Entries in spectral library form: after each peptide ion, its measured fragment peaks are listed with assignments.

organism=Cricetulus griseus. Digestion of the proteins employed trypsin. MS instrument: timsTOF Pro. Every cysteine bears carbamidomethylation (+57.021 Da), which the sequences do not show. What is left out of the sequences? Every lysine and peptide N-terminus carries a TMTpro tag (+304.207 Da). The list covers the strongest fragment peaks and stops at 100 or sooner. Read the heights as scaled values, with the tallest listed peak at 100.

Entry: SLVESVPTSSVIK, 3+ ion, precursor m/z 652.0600
[1035.640,5.1] = y7+
[989.575,1.6]
[940.581,1.2]
[938.589,2.9] = y6+
[919.543,18.1] = b6+
[901.530,12.4] = b6-H2O+
[891.546,10.2] = a6+
[876.474,7.5]
[873.543,2.2]
[837.539,9.3] = y5+
[820.471,54.4] = b5+
[819.458,4.6]
[802.463,38.5] = b5-H2O+
[801.522,1.4]
[792.479,7.7] = a5+
[790.460,1.3]
[750.500,6.9] = y4+
[733.440,34.0] = b4+
[715.399,1.6]
[705.446,3.1] = a4+
[682.408,4.2]
[663.470,9.5] = y3+
[662.475,1.0]
[648.469,1.1]
[634.371,2.3]
[633.389,1.7]
[625.384,2.5]
[604.396,35.3] = b3+
[603.396,1.0]
[592.348,1.3]
[585.344,1.3]
[576.404,3.8] = a3+
[564.401,46.9] = y2+
[505.330,39.3] = b2+
[504.331,1.9]
[487.320,3.3] = b2-H2O+
[479.202,1.1]
[477.333,5.5] = a2+
[473.247,1.1]
[465.348,1.4]
[461.300,1.9]
[454.229,2.2]
[451.319,27.7] = y1+
[444.249,1.8]
[421.266,1.2]
[392.247,17.9] = b1+
[373.175,2.1]
[357.181,1.2]
[355.162,5.7]
[345.178,2.4]
[337.154,3.2]
[321.186,2.7]
[319.144,1.0]
[313.126,2.6]
[309.166,4.3]
[305.211,1.5] = whole tag
[293.183,2.9]
[285.155,3.4]
[281.187,3.2]
[268.129,3.4]
[265.282,100.0]
[263.276,91.3]
[263.158,4.0]
[259.262,97.1]
[259.118,5.4]
[258.116,1.6]
[255.250,86.4]
[253.244,74.9]
[250.122,1.6]
[231.131,2.3]
[230.175,2.7]
[203.102,2.8]
[199.088,5.2]
[193.099,1.0]
[189.091,1.9]
[181.088,12.2]
[171.104,24.1]
[170.060,1.8]
[159.101,14.9]
[153.092,6.8]
[142.066,2.2]
Match probability: 0.99

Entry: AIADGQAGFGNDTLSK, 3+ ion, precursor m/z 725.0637
[3357.805,1.3]
[1447.829,1.4]
[1092.651,7.0]
[1084.540,1.1]
[1038.580,3.6] = y7+
[1021.597,7.1]
[1003.528,2.9]
[988.537,10.2] = b8+
[971.520,2.0] = b8-NH3+
[945.471,1.9]
[931.519,14.0] = b7+
[922.551,33.8]
[914.490,1.4] = b7-NH3+
[903.536,5.1]
[867.505,1.8] = y5+
[860.477,14.7] = b6+
[849.492,1.2] = y5-H2O+
[840.444,1.3]
[835.522,21.3]
[832.484,7.3] = a6+
[818.486,1.6]
[802.420,1.2]
[752.479,10.9] = y4+
[749.446,5.2]
[746.465,1.3]
[732.419,15.9] = b5+
[730.390,1.4]
[720.493,14.3]
[685.311,1.2]
[675.398,28.2] = b4+
[672.332,1.5]
[663.469,4.6]
[661.282,2.2]
[651.434,16.2] = y3+
[650.428,1.8]
[637.374,1.7]
[618.344,1.2]
[604.309,1.9]
[564.403,18.8]
[560.371,15.4] = b3+
[538.350,28.6] = y2+
[511.240,1.3]
[501.211,1.7]
[498.322,1.1]
[490.196,1.4]
[489.331,21.3] = b2+
[488.335,3.0]
[487.761,1.3]
[487.244,1.4]
[461.338,1.2] = a2+
[457.244,1.3]
[451.320,27.3] = y1+
[450.321,1.2]
[428.213,14.1]
[427.122,1.6]
[423.198,2.7]
[416.149,1.2]
[410.186,1.9]
[409.188,2.8]
[402.217,1.7]
[401.187,2.4]
[388.147,1.2] = GNDT internal
[376.256,8.9] = b1+
[373.173,3.6]
[370.139,1.9]
[359.164,1.8]
[357.179,17.7]
[351.166,3.6]
[347.275,4.0]
[345.115,6.6]
[343.121,5.4]
[341.199,3.9]
[329.180,3.3]
[309.108,8.7]
[305.217,2.3]
[289.117,16.7]
[285.211,8.2]
[265.284,91.2]
[261.270,77.4]
[259.264,83.8]
[258.109,7.9]
[257.246,100.0]
[255.250,98.2]
[253.241,93.5]
[240.099,20.2]
[230.177,2.7]
[222.089,1.5]
[216.133,4.3]
[205.110,3.3]
[200.066,1.3]
[186.134,2.5]
[183.077,55.9]
[178.113,2.6]
[177.102,15.0]
[169.064,4.7]
[157.097,11.0]
[144.081,3.8]
[141.068,10.4]
[120.082,53.5] = imm F
[114.058,19.3]
Match probability: 0.99